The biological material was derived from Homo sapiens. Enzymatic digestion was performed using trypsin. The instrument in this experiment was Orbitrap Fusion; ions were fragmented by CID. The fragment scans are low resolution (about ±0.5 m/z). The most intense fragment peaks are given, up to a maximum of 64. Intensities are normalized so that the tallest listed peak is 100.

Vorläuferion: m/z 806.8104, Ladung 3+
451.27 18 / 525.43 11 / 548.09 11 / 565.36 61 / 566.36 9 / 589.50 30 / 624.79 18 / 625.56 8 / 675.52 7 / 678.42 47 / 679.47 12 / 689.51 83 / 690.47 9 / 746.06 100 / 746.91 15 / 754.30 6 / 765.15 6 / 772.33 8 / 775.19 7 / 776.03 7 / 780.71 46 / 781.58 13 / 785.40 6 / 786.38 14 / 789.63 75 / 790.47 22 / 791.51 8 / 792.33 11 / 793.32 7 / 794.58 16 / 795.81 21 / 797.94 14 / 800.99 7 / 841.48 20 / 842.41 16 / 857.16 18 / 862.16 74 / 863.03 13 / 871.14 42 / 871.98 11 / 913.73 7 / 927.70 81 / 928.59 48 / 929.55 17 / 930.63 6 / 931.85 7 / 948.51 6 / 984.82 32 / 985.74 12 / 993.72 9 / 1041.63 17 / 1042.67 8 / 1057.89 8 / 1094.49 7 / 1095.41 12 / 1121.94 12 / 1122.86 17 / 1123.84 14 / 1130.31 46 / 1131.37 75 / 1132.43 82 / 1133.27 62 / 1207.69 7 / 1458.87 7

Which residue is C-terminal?
It is lysine (K).

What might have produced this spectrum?
[TMTpro]-GK[TMTpro]SPAQAELSYLNK[TMTpro]
How sure: 99%
Other possibilities: n/a

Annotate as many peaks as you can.
- 451.27: y1
- 525.43: b5++
- 565.36: y2
- 566.36: y2 isotope
- 589.50: b6++
- 624.79: b7++
- 678.42: y3
- 679.47: y3 isotope
- 689.51: b8++
- 746.06: b9++
- 789.63: b10++
- 794.58: b2
- 800.99: p-H2O+++
- 841.48: y4
- 862.16: b11-H2O++
- 871.14: b11++
- 927.70: b12++
- 984.82: b13++
- 1041.63: y6
- 1042.67: y6 isotope